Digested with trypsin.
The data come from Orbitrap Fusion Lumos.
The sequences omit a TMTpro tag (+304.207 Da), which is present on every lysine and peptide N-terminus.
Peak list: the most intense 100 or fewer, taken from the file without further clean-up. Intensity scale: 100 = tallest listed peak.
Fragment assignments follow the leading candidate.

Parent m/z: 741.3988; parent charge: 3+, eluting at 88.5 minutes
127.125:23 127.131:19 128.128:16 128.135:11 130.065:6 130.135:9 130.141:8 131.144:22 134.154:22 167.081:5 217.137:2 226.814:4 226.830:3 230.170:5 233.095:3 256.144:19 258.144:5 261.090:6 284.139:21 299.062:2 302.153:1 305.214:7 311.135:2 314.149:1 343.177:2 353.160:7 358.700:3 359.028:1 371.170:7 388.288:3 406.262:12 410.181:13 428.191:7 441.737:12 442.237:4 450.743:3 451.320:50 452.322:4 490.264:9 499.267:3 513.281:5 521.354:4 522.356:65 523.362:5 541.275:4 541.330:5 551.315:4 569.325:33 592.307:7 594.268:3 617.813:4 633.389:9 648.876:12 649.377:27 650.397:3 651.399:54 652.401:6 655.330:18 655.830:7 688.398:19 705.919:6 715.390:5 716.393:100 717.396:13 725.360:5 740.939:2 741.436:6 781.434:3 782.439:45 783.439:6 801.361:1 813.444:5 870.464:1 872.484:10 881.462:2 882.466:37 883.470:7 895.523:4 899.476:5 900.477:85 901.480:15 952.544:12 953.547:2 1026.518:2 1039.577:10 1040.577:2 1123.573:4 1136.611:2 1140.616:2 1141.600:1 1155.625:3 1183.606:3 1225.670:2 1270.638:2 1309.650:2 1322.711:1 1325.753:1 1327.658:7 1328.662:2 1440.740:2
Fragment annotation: tag reporter at 127.125, tag reporter at 127.131, tag reporter at 128.128, tag reporter at 128.135, tag reporter at 130.135, tag reporter at 130.141, tag reporter at 131.144, tag reporter at 134.154, int(ME-CO) at 233.095, int(PW-CO) at 256.144, int(SGL) at 258.144, int(ME) at 261.090, int(PW) at 284.139, int(GLM) at 302.153, intact tag at 305.214, int(SPW-H2O) at 353.160, int(SPW) at 371.170, b1 at 406.262, int(PWSG) at 428.191, y1 at 451.320, y1 M+1 at 452.322, y2 at 522.356, y2 M+1 at 523.362, int(PWSGL) at 541.275, a2 at 541.330, b2-H2O at 551.315, b2 at 569.325, y3-H2O at 633.389, y3 at 651.399, y3 M+1 at 652.401, a3 at 688.398, b3 at 716.393, b3 M+1 at 717.396, y4 at 782.439, y4 M+1 at 783.439, b4 at 813.444, a5 at 872.484, b5-H2O at 882.466, b5-H2O M+1 at 883.470, y5 at 895.523, b5 at 900.477, b5 M+1 at 901.480, y6 at 952.544, y6 M+1 at 953.547, y7 at 1039.577, y7 M+1 at 1040.577, b7 at 1183.606, b8 at 1270.638, b9-H2O at 1309.650, y9 at 1322.711, b9 at 1327.658, b9 M+1 at 1328.662, b10 at 1440.740
Candidate: TYFPSPWSGLMEAK (prob. 99%)
Elemental formula: C92[13C]14H158N18[15N]4O27S | Precursor mass error: +0.3 ppm | Bonds covered: 12 of 13 | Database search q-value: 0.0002 | Neutral mass: 2221.175 Da | Residues whose order the peaks leave open: P6-W7